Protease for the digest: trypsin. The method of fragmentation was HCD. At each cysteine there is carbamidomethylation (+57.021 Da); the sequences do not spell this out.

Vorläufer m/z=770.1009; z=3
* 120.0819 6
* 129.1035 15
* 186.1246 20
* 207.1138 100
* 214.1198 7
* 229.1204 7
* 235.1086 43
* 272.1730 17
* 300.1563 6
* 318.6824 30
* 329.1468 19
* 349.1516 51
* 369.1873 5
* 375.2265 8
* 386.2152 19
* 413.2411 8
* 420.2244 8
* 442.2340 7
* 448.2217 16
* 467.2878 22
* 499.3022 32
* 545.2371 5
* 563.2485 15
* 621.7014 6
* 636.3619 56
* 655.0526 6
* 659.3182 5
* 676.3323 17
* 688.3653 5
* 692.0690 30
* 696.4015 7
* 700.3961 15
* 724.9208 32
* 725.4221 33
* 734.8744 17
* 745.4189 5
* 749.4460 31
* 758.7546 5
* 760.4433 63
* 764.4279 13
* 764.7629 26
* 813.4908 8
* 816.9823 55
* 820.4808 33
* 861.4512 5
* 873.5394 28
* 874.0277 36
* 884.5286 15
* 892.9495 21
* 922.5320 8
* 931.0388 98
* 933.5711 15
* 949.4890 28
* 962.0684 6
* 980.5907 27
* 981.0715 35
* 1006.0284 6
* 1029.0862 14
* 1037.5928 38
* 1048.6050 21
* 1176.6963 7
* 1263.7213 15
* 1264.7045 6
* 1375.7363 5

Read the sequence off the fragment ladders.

Precursor m/z 770.1009 at 3+ works out to 2307.281 Da neutral mass.

y-ion ladder, read starting at the C-terminus, from H2O plus a proton (19.018):
y2 272.1730: +253.1552 = tentatively P + R, order unknown
y3 386.2152: +114.0422 = N
y4 499.3022: +113.0870 = L/I
y5 636.3619: +137.0597 = H
y6 749.4460: +113.0841 = L/I
y7 820.4808: +71.0348 = A
y8 933.5711: +113.0903 = L/I
y9 1048.6050: +115.0339 = D
y10 1176.6963: +128.0913 = K
y11 1263.7213: +87.0250 = S
Remainder from the last y ion to MH+: 1044.57 = unidentified residues

b ions, from the N-terminus, starting at a proton (1.007):
b2 235.1086: +234.1013 = tentatively A + Y, or F + S, or H + P, order unknown
b3 349.1516: +114.0430 = N
b4 448.2217: +99.0701 = V
b5 563.2485: +115.0268 = D
b6 676.3323: +113.0838 = L/I
b 1375.7363: +699.4040 = unidentified residues

Joining the ladders at b 676.3323 and y 1263.7213: 369.24 = unidentified residues

Reading, N- to C-terminus: (234.1013 Da)NVDL(369.24 Da)SKDLALHLN(253.1552 Da) (unresolved stretches are given as masses). Leu and Ile weigh the same, so both are written L.

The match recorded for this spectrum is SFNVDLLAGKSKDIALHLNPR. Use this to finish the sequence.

Gap 234.1013 -> SF (234.100)
Gap 369.24 -> LAGK (369.238)
Gap 253.1552 -> PR (253.154)
Its calculated mass is 2307.270 Da, and the precursor gives 2307.281.

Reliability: 0.99
Peaks accounted for: 120.0819 = immonium F; 186.1246 = int. GK; 207.1138 = a2; 214.1198 = int. NV; 229.1204 = int. DL; 235.1086 = b2; 272.1730 = y2; 300.1563 = int. DIA; 318.6824 = y5++; 329.1468 = int. NVD; 349.1516 = b3; 369.1873 = y3-NH3; 375.2265 = y6++; 386.2152 = y3; 413.2411 = int. DLLA; 420.2244 = a4; 442.2340 = int. NVDL; 448.2217 = b4; 467.2878 = y8++; 499.3022 = y4; 545.2371 = b5-H2O; 563.2485 = b5; 636.3619 = y5; 676.3323 = b6; 688.3653 = b13++; 692.0690 = y19+++; 696.4015 = y12++; 724.9208 = y13++; 725.4221 = y13++ isotope; 749.4460 = y6; 760.4433 = y14++; 764.4279 = p-NH3+++; 764.7629 = p-NH3+++ isotope; 816.9823 = y15++; 820.4808 = y7; 873.5394 = y16++; 922.5320 = y17-NH3++; 931.0388 = y17++; 933.5711 = y8; 1029.0862 = y19-NH3++; 1037.5928 = y19++; 1048.6050 = y9; 1176.6963 = y10; 1263.7213 = y11; 1375.7363 = b13